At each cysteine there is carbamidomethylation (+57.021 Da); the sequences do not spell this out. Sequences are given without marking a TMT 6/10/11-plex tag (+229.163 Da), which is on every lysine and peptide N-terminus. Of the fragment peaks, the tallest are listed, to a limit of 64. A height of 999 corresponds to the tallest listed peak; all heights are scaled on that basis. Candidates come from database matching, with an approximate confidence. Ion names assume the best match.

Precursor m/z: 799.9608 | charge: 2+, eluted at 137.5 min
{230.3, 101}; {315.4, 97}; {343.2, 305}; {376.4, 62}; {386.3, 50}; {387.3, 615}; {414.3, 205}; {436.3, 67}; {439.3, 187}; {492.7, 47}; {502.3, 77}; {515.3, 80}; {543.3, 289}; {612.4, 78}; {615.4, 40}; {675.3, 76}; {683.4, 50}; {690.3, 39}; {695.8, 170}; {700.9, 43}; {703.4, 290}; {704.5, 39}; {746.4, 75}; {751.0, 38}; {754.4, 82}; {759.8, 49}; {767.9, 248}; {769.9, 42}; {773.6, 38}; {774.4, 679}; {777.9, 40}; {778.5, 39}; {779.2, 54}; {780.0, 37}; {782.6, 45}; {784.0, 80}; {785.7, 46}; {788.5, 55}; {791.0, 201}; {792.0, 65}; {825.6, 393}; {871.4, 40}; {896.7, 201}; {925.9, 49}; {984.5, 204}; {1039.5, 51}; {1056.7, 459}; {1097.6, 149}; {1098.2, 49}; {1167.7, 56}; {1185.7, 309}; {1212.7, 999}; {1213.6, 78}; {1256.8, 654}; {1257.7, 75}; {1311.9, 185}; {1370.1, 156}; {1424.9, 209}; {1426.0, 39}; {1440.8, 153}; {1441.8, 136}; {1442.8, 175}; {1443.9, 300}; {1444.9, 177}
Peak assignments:
387.3: y3 +VLR
502.3: y4 +D
615.4: y5 +L
825.6: y7 +PL
896.7: y8 +A
1056.7: y9 +C
1185.7: y10 +E
1256.8: y11 +A
343.2: b1 +L
414.3: b2 +A
543.3: b3 +E
703.4: b4 +C
774.4: b5 +A
871.4: b6 +P
984.5: b7 +L
1097.6: b8 +L
1212.7: b9 +D
1311.9: b10 +V
1424.9: b11 +L
1039.5: y9-NH3
1167.7: y10-H2O
315.4: a1
386.3: a2
515.3: a3
675.3: a4
746.4: a5
791.0: parent-H2O²⁺
704.5: b4 isotope
1213.6: b9 isotope
1257.7: y11 isotope
1426.0: b11 isotope
Peptide: LAECAPLLDVLR 0.99
Formula: C68[13C]4H124N17[15N]O20S | Calculated monoisotopic mass: 1597.9065 Da | Precursor mass error: +0.4 ppm | Matched intensity: 71% | Bond coverage: 11 of 11 | Measured neutral mass: 1597.907 Da | Order not fixed by the main ion series: none

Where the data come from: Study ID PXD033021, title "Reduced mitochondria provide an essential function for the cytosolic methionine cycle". The biological material was derived from Paratrimastix pyriformis. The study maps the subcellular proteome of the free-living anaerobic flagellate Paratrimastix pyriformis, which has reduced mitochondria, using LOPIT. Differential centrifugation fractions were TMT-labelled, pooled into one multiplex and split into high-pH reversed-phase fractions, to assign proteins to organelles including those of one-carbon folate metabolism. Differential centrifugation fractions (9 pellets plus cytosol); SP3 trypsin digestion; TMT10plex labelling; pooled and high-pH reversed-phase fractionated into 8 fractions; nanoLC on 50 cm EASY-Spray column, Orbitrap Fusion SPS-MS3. Sample conditions: material: cells; tmt channels: differential centrifugation subcellular fractions (LOPIT). The proteins had been digested by trypsin. The mass spectrometer used was Orbitrap Fusion, with CID as the fragmentation method. The fragment scans are low resolution (about ±0.5 m/z).